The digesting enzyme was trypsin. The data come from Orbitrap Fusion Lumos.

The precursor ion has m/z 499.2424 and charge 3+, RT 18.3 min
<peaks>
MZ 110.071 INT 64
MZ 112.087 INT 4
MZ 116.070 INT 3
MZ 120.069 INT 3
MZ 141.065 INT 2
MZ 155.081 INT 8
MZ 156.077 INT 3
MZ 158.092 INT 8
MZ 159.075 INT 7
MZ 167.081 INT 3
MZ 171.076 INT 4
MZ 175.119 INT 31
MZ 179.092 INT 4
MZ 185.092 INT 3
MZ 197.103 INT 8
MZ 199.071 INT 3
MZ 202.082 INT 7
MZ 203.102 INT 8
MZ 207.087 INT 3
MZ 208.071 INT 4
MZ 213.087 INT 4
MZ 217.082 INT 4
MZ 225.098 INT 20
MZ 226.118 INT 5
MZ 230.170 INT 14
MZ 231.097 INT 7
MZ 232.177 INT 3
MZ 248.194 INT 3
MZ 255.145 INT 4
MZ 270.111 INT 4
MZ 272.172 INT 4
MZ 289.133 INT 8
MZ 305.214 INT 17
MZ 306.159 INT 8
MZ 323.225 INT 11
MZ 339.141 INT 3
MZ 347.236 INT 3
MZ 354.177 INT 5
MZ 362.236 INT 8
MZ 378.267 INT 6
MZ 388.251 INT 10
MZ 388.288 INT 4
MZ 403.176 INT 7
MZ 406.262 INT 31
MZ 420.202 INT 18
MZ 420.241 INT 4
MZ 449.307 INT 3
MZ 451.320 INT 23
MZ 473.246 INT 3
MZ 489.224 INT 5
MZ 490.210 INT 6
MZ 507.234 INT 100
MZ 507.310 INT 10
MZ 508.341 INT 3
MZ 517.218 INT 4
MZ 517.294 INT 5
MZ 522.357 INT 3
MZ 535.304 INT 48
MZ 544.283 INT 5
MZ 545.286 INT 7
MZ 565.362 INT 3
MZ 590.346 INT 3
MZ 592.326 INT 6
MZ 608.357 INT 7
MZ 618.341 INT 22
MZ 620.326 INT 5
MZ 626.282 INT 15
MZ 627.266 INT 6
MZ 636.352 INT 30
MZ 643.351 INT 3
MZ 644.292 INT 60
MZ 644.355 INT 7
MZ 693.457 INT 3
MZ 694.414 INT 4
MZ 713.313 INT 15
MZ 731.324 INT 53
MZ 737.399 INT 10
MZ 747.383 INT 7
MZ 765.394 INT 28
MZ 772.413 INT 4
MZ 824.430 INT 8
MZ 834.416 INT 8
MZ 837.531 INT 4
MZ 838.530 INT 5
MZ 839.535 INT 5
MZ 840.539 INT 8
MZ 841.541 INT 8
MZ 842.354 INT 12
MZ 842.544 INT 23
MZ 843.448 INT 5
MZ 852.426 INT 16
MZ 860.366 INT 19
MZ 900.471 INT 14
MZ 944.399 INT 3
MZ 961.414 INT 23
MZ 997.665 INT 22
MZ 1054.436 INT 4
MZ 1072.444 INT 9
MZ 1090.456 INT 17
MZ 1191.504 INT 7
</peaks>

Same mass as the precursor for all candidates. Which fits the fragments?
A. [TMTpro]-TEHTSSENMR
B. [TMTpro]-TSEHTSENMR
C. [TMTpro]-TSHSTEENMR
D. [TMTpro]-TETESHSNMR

D, [TMTpro]-TETESHSNMR.

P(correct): 0.99
What each peak is: y1 (175.119) | y2 (306.159) | y3 (420.202) | y4 (507.234) | y5 (644.292) | y6 (731.324) | y7 (860.366) | y8 (961.414) | y9 (1090.456) | b1 (406.262) | b2 (535.304) | b3 (636.352) | b4 (765.394) | b5 (852.426) | y1-NH3 (158.092) | y2-NH3 (289.133) | y3-NH3 (403.176) | y4-H2O (489.224) | y4-NH3 (490.210) | y5-H2O (626.282) | y5-NH3 (627.266) | y6-H2O (713.313) | y7-H2O (842.354) | y9-H2O (1072.444) | b2-H2O (517.294) | b3-H2O (618.341) | b4-H2O (747.383) | b5-H2O (834.416) | a1 (378.267) | a2 (507.310) | a3 (608.357) | a4 (737.399) | a5 (824.430) | internal SH-CO (197.103) | internal ES-H2O (199.071) | internal SN (202.082) | internal ET-CO (203.102) | internal SH-H2O (207.087) | internal ET-H2O (213.087) | internal ES (217.082) | internal SH (225.098) | internal ET (231.097) | internal HSN (339.141) | immonium H (110.071) | immonium R-NH3 (112.087) | tag ion (305.214)